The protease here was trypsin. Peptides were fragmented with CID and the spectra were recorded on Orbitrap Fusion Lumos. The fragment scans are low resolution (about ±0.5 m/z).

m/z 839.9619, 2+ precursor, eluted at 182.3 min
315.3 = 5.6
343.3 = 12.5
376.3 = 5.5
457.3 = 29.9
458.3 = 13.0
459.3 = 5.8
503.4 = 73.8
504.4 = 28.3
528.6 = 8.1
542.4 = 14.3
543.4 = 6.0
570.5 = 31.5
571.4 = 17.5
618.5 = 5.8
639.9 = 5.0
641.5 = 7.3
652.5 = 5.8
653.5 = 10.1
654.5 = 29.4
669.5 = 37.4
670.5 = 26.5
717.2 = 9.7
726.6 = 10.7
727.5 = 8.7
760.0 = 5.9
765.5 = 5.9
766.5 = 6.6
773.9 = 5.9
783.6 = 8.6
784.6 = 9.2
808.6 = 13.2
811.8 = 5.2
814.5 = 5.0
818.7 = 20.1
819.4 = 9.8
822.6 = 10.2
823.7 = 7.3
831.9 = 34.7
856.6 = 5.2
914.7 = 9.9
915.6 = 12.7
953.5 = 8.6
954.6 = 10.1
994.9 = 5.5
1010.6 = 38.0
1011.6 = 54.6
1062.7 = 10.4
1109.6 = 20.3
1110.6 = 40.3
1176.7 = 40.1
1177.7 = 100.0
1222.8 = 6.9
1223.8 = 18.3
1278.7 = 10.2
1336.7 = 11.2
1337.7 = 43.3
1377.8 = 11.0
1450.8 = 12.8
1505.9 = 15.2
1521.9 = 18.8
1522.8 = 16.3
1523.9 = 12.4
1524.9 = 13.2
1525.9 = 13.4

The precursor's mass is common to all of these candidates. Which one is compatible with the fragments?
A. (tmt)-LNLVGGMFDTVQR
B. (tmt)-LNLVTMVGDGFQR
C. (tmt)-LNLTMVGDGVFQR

Select A ((tmt)-LNLVGGMFDTVQR).

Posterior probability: 0.99
Peak assignments:
y4: 503.4
y5: 618.5
y8: 953.5
y9: 1010.6
y10: 1109.6
y11: 1222.8
y12: 1336.7
b1: 343.3
b2: 457.3
b3: 570.5
b4: 669.5
b5: 726.6
b6: 783.6
b7: 914.7
b9: 1176.7
b4-NH3: 652.5
b6-NH3: 766.5
a1: 315.3
a3: 542.4
a4: 641.5
prec-NH3^2: 831.9
y4 isotope: 504.4